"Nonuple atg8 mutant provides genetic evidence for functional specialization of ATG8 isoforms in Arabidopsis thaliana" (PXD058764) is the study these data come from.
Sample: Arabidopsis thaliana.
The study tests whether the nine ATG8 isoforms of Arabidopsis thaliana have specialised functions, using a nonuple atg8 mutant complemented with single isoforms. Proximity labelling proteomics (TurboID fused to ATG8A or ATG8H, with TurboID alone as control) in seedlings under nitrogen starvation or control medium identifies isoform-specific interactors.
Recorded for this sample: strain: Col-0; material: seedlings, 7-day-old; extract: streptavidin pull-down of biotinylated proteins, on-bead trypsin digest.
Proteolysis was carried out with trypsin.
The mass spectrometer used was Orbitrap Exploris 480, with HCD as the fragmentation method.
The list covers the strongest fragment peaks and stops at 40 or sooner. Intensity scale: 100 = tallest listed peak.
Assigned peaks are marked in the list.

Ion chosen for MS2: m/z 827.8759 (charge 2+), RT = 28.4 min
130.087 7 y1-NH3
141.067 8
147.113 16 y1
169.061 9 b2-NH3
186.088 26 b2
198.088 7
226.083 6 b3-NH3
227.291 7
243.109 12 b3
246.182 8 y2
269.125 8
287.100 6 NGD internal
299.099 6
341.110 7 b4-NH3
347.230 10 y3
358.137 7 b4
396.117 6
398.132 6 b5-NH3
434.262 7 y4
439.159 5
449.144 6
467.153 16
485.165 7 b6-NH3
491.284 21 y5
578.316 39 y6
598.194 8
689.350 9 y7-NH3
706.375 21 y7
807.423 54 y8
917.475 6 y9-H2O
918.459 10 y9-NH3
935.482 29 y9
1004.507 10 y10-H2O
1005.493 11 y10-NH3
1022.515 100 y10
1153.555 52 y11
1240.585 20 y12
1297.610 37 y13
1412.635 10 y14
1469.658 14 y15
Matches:
1. ANGDGSMSQTQSGSTVK (high, 90%)
Modified residues: none | Mass error: +6.5 ppm | Bonds covered: 15 of 16 | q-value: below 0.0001 | Organism: Achromobacter lyticus | Measured neutral mass: 1653.737 Da | Residues the ladder does not order: A1-N2